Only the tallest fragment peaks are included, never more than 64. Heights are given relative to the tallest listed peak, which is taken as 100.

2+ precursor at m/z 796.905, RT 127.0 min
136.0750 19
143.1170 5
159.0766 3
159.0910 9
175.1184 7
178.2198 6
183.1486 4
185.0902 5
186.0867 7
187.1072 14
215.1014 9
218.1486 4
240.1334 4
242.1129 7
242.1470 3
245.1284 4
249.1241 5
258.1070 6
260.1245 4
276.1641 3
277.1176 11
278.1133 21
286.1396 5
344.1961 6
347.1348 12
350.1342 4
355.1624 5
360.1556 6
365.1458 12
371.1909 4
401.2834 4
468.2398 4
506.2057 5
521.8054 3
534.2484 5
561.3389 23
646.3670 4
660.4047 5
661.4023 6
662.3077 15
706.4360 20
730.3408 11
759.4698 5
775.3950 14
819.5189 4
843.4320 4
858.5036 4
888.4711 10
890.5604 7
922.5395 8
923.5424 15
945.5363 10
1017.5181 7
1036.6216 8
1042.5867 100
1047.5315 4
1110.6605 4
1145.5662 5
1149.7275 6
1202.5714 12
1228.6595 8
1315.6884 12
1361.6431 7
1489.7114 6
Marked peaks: y1 at 175.1184, y3 at 401.2834, y7 at 858.5036, y8 at 945.5363, y9 at 1042.5867, y10 at 1228.6595, y11 at 1315.6884, b2 at 278.1133, b3 at 365.1458, b3-H2O at 347.1348, LQE internal at 371.1909, imm(Y) at 136.0750, imm(W) at 159.0910
Top hit: YNSWPSSLQELLR
How sure: 99%
Mods: none | Molecular formula: C72H109N19O22 | Calculated monoisotopic mass: 1591.7995 Da | Share of listed intensity explained: 39% | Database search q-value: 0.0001 | Protein: UDP-glucose:glycoprotein glucosyltransferase 1 (UGGT1, Q9NYU2) | Measured neutral mass: 1591.795 Da | Order not fixed by the main ion series: Y1-N2, S7-E10

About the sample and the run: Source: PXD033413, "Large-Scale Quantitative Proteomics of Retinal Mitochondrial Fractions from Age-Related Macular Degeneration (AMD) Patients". The analysed material came from Homo sapiens. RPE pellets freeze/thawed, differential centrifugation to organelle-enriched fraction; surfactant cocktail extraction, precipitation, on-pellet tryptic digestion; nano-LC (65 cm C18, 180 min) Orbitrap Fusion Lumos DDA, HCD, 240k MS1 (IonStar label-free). Sample conditions: material: retinal pigment epithelium, organelle-enriched fraction; clinical group: early AMD (Minnesota Grading System stage 2). Digested with trypsin. Instrument used: Orbitrap Fusion Lumos.